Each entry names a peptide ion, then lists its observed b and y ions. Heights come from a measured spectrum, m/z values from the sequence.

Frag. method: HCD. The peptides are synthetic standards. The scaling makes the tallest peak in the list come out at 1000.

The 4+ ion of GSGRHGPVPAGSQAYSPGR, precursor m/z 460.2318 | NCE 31
- mz 165.100 intensity 211 y3^2+
- mz 175.119 intensity 223 y1
- mz 325.162 intensity 117 b7^2+
- mz 329.193 intensity 730 y3
- mz 374.696 intensity 409 b8^2+
- mz 416.225 intensity 1000 y4
- mz 423.222 intensity 174 b9^2+
- mz 458.741 intensity 196 b10^2+
- mz 487.252 intensity 611 b11^2+
- mz 495.242 intensity 113 b5
- mz 530.768 intensity 393 b12^2+
- mz 579.289 intensity 876 y5
- mz 594.299 intensity 130 y18^3+
- mz 594.797 intensity 387 b13^2+
- mz 595.302 intensity 562 y12^2+
- mz 630.316 intensity 463 b14^2+
- mz 650.326 intensity 543 y6
- mz 748.385 intensity 499 b8

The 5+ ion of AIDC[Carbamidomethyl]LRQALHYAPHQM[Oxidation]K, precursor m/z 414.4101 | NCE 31
- mz 147.113 intensity 329 y1
- mz 185.128 intensity 299 b2
- mz 280.136 intensity 55 y4^2+
- mz 294.148 intensity 188 y2
- mz 328.663 intensity 376 y5^2+
- mz 343.164 intensity 218 y8^3+
- mz 364.181 intensity 82 y6^2+
- mz 380.859 intensity 55 y9^3+
- mz 422.207 intensity 130 y3
- mz 445.713 intensity 72 y7^2+
- mz 460.186 intensity 367 b4
- mz 499.258 intensity 57 y12^3+
- mz 514.243 intensity 460 y8^2+
- mz 536.952 intensity 140 y13^3+
- mz 559.266 intensity 367 y4
- mz 606.303 intensity 74 y10^2+
- mz 628.638 intensity 226 y15^3+
- mz 656.318 intensity 577 y5
- mz 727.356 intensity 244 y6
- mz 857.430 intensity 1000 b7
- mz 890.419 intensity 327 y7

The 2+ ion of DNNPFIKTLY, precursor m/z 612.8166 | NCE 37
- mz 182.081 intensity 803 y1
- mz 230.077 intensity 1000 b2
- mz 295.165 intensity 166 y2
- mz 344.120 intensity 260 b3
- mz 396.213 intensity 53 y3
- mz 441.173 intensity 51 b4
- mz 441.260 intensity 235 y7^2+
- mz 524.308 intensity 513 y4
- mz 588.241 intensity 96 b5
- mz 637.392 intensity 195 y5
- mz 701.325 intensity 34 b6
- mz 784.460 intensity 122 y6
- mz 881.513 intensity 218 y7
- mz 930.468 intensity 117 b8

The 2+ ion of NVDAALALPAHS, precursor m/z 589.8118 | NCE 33
- mz 106.050 intensity 4 y1
- mz 214.119 intensity 365 b2
- mz 243.109 intensity 301 y2
- mz 314.146 intensity 48 y3
- mz 329.146 intensity 223 b3
- mz 354.706 intensity 3 y7^2+
- mz 400.183 intensity 118 b4
- mz 411.199 intensity 1000 y4
- mz 471.220 intensity 79 b5
- mz 524.283 intensity 178 y5
- mz 584.304 intensity 25 b6
- mz 595.320 intensity 146 y6
- mz 655.341 intensity 16 b7
- mz 708.404 intensity 110 y7
- mz 768.425 intensity 5 b8
- mz 779.441 intensity 78 y8
- mz 850.478 intensity 45 y9
- mz 965.505 intensity 144 y10
- mz 1064.573 intensity 2 y11

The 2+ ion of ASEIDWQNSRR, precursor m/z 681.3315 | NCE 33
- mz 159.076 intensity 31 b2
- mz 175.119 intensity 130 y1
- mz 288.119 intensity 94 b3
- mz 330.680 intensity 3 y5^2+
- mz 331.220 intensity 6 y2
- mz 418.252 intensity 14 y3
- mz 423.720 intensity 1000 y6^2+
- mz 481.234 intensity 39 y7^2+
- mz 516.230 intensity 30 b5
- mz 532.295 intensity 16 y4
- mz 537.776 intensity 132 y8^2+
- mz 602.297 intensity 32 y9^2+
- mz 645.813 intensity 33 y10^2+
- mz 702.309 intensity 10 b6
- mz 846.433 intensity 24 y6
- mz 961.460 intensity 27 y7
- mz 1074.544 intensity 5 y8
- mz 1187.544 intensity 40 b10

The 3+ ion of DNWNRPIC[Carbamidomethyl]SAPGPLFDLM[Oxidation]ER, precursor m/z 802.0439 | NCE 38
- mz 175.119 intensity 450 y1
- mz 230.077 intensity 255 b2
- mz 304.162 intensity 121 y2
- mz 343.654 intensity 84 b5^2+
- mz 392.180 intensity 77 b6^2+
- mz 416.156 intensity 43 b3
- mz 448.722 intensity 35 b7^2+
- mz 451.197 intensity 109 y3
- mz 518.760 intensity 319 y8^2+
- mz 528.738 intensity 42 b8^2+
- mz 547.271 intensity 87 y9^2+
- mz 564.281 intensity 494 y4
- mz 595.797 intensity 318 y10^2+
- mz 679.308 intensity 536 y5
- mz 686.300 intensity 491 b5
- mz 826.376 intensity 1000 y6
- mz 896.437 intensity 341 b7
- mz 939.460 intensity 379 y7
- mz 1036.513 intensity 287 y8
- mz 1093.535 intensity 330 y9
- mz 1115.506 intensity 362 b19^2+
- mz 1143.500 intensity 286 b9
- mz 1190.587 intensity 456 y10
- mz 1214.537 intensity 562 b10
- mz 1368.611 intensity 104 b12

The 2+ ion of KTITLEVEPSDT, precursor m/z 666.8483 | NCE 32
- mz 120.066 intensity 113 y1
- mz 230.150 intensity 19 b2
- mz 235.092 intensity 195 y2
- mz 322.124 intensity 84 y3
- mz 343.234 intensity 59 b3
- mz 419.177 intensity 1000 y4
- mz 444.282 intensity 50 b4
- mz 548.220 intensity 66 y5
- mz 557.366 intensity 139 b5
- mz 686.408 intensity 203 b6
- mz 776.331 intensity 11 y7
- mz 785.477 intensity 244 b7
- mz 914.519 intensity 547 b8
- mz 1011.572 intensity 14 b9
- mz 1098.604 intensity 68 b10
- mz 1213.631 intensity 34 b11

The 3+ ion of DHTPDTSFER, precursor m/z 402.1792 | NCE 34
- mz 175.119 intensity 1000 y1
- mz 226.119 intensity 91 y3^2+
- mz 253.093 intensity 625 b2
- mz 269.635 intensity 15 y4^2+
- mz 283.614 intensity 13 b5^2+
- mz 304.162 intensity 372 y2
- mz 334.138 intensity 18 b6^2+
- mz 354.141 intensity 462 b3
- mz 451.230 intensity 505 y3
- mz 538.262 intensity 296 y4
- mz 566.221 intensity 74 b5
- mz 639.310 intensity 58 y5
- mz 667.268 intensity 11 b6